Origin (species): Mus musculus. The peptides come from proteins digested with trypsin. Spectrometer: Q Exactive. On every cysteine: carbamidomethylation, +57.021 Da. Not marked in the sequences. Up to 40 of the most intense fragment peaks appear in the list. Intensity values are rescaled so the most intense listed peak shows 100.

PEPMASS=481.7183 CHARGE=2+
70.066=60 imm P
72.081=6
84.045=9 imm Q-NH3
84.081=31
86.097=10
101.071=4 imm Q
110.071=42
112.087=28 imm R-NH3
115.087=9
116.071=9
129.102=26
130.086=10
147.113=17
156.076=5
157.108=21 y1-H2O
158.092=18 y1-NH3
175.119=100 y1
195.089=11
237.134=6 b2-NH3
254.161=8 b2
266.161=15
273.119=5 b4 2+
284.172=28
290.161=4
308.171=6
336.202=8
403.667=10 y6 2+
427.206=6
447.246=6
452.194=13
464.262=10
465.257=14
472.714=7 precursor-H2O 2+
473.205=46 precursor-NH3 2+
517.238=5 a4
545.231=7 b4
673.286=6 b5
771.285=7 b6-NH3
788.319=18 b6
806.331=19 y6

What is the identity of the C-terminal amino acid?
Arginine, i.e. R.

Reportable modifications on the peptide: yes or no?
No.

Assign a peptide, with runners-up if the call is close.
RPCMQDR [confident, 98%]

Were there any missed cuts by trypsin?
No.